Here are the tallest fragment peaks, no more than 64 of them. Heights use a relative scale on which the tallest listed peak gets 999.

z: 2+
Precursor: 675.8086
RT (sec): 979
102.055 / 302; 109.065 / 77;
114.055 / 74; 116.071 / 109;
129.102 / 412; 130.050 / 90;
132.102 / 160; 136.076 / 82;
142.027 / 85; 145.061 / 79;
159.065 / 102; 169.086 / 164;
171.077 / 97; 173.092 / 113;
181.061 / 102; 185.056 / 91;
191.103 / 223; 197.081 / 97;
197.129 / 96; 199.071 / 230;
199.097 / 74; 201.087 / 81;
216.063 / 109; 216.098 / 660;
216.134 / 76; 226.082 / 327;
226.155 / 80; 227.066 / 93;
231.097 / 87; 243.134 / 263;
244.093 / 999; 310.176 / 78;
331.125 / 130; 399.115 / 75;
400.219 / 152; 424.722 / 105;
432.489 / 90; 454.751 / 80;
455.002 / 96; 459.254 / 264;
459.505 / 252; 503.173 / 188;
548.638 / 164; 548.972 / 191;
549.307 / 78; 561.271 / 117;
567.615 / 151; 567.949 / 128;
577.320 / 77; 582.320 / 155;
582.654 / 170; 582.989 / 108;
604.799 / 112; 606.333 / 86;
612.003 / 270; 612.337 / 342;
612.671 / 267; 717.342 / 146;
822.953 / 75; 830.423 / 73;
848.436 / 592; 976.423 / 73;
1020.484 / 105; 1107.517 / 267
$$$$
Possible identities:
1. NESGDPSSKSTEI | 90%
Mods: none
Molecular formula: C53H87N15O26
Monoisotopic mass: 1349.5947 Da
Precursor mass error: +5.9 ppm
Matched intensity: 41%
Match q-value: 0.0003
Residues whose order the peaks leave open: N1-E2, G4-D5, P6-S8, K9-E12
What each peak is: b2 = 244.093, a2 = 216.098, y8 = 848.436, b2-H2O = 226.082, imm. E = 102.055, y11 = 1107.517, y2-H2O = 243.134, b5 = 503.173, y1 = 132.102, internal PSSK = 400.219, b3 = 331.125, y8^2 = 424.722, y10 = 1020.484, b2-NH3 = 227.066, y5 = 577.320, y8-H2O = 830.423

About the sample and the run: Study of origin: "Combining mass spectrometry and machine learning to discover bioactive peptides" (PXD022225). The biological source of the sample is Mus musculus. Heat-stabilized tissue extracted with 0.5% acetic acid or 6 M urea, 10 kDa MWCO filtration, C8 StageTips, no reduction/alkylation; nano-LC C18 160 min gradient on Q Exactive/QE HF, top6 HCD DDA. Experimental condition: material: brain; strain: C57BL/KS; genotype: Lepr db/+; health: lean control; time: age 15 weeks. The workflow contained no protease digestion step. Note that fragmentation was by HCD.